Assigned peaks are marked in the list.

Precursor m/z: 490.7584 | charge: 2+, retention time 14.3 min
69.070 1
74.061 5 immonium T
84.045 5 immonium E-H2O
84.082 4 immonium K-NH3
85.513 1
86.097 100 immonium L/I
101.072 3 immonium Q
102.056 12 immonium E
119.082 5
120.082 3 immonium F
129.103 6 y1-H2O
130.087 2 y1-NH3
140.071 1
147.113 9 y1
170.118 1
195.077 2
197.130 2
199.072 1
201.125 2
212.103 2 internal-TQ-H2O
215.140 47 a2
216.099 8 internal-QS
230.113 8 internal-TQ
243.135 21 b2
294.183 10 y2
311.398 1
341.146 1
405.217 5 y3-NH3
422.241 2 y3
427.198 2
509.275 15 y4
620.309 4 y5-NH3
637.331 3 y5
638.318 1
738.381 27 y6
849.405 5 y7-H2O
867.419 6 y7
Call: LETQSQFK
Posterior probability: 0.99
Modified residues: none | Precursor mass error: +4.9 ppm | Bond coverage: 7 of 7 | From protein: PH domain-containing protein DDB_G0275795 (DDB_G0275795, Q1ZXL0) | Location: 698-705 | Protein's organism: Dictyostelium discoideum | Neutral mass: 979.502 Da

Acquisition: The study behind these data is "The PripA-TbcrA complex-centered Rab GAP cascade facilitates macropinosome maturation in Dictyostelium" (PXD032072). organism=Dictyostelium discoideum. The study identifies the PripA-TbcrA complex acting as a Rab GAP cascade during macropinosome maturation in Dictyostelium. Proteins bound to PripA-GFP were pulled down with anti-GFP beads, separated by SDS-PAGE, and each lane was cut into three slices for LC-MS/MS. Peptides were generated by digestion with trypsin. For these measurements the instrument was Q Exactive and fragmentation was done by HCD.